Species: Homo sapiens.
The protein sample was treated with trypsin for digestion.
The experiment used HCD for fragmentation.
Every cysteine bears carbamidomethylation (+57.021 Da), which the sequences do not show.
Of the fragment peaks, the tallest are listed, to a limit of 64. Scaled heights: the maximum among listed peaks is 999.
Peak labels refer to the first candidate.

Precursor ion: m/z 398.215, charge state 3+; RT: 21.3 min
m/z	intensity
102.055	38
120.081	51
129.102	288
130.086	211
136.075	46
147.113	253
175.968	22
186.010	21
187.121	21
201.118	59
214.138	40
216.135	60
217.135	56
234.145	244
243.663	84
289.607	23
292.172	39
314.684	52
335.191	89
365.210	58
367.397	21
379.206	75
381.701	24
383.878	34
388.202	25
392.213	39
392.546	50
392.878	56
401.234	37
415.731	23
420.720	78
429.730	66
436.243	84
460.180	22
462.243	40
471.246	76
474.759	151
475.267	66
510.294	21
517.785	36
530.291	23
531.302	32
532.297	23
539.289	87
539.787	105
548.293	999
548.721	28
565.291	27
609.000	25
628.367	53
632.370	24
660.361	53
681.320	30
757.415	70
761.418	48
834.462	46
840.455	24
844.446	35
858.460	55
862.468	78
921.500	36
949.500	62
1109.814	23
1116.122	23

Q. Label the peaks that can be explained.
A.
- y1, 147.113
- y2, 234.145
- y3, 335.191
- y4, 436.243
- y5, 565.291
- y8^2, 474.759
- y9^2, 548.293
- b3, 401.234
- b3^2, 201.118
- b5, 628.367
- b5^2, 314.684
- b6, 757.415
- b6^2, 379.206
- b7, 858.460
- b7^2, 429.730
- y1-H2O, 129.102
- y1-NH3, 130.086
- y2-H2O, 216.135
- y7-NH3^2, 388.202
- y9-H2O^2, 539.289
- y9-NH3^2, 539.787
- b7-H2O, 840.455
- b7-H2O^2, 420.720
- b8-H2O^2, 471.246
- a2, 217.135
- precursor-H2O^3, 392.213
- precursor-NH3^3, 392.546
- immonium E, 102.055
- immonium F, 120.081
- precursor-NH3^3 iso1, 392.878

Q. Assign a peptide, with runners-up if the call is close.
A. PFRINETTSK 99%

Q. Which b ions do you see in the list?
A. b3, b5, b6 and b7.

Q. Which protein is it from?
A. Serpin B10 (SERPINB10, P48595), residues 206 to 215.

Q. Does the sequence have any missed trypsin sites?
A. Yes, 1: after R3.